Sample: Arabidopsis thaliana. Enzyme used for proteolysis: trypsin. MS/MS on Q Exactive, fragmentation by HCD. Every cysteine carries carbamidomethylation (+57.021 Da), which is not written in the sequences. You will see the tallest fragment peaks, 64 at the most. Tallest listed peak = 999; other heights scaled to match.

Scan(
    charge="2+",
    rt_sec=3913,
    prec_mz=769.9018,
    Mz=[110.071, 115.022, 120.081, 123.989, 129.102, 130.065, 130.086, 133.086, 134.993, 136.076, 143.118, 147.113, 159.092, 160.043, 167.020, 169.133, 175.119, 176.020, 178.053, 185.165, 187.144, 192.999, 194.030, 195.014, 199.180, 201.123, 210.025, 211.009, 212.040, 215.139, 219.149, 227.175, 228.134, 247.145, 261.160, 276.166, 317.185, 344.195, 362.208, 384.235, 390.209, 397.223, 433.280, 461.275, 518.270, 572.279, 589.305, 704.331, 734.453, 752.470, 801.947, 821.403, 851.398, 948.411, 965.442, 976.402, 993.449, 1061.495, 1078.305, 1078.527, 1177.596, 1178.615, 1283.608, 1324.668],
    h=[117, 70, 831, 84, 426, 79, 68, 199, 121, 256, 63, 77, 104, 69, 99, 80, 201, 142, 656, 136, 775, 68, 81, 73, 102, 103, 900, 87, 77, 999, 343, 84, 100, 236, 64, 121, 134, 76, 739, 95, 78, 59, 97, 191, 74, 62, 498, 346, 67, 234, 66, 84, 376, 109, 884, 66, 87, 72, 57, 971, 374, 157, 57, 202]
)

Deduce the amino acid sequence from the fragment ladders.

The precursor is at m/z 769.9018, its charge is 2+, and its neutral mass is 1537.789 Da.

y ladder from the C-terminus, baseline water + proton = 19.018:
y1 175.119: +156.101 = R
y2 276.166: +101.047 = T
y3 390.209: +114.043 = N
y4 518.270: +128.061 = Q
y5 589.305: +71.035 = A
y6 704.331: +115.026 = D
y7 851.398: +147.067 = F
y8 965.442: +114.044 = N
y9 1078.527: +113.085 = L/I
y10 1177.596: +99.069 = V
y11 1324.668: +147.072 = F
Step from the last y ion to MH+: 214.13 = tentatively L/I + T, order unknown

The b series goes from the N-terminus, and its starting value is a proton (1.007):
b2 215.139: +214.132 = tentatively L/I + T, order unknown
b3 362.208: +147.069 = F
b4 461.275: +99.067 = V

The steps fix [214.132 Da]FVLNFDAQNTR, where a mass stands for residues that they leave open. Leu and Ile weigh the same, so both are written L.

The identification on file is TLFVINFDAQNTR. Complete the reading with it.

The gap of 214.132 is TL, calculated 214.132.
The peptide's calculated mass is 1537.789 Da.

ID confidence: 0.99
Annotated peaks: y1 +R 175.119, y2 +T 276.166, y3 +N 390.209, y4 +Q 518.270, y5 +A 589.305, y6 +D 704.331, y7 +F 851.398, y8 +N 965.442, y9 +I 1078.527, y10 +V 1177.596, y11 +F 1324.668, b2 +TL 215.139, b3 +F 362.208, b4 +V 461.275, y5-NH3 572.279, y8-NH3 948.411, y9-NH3 1061.495, b3-H2O 344.195, a2 187.144, a4 433.280, internal-FV-CO 219.149, internal-IN 228.134, internal-FV 247.145, internal-LF 261.160, imm(F) 120.081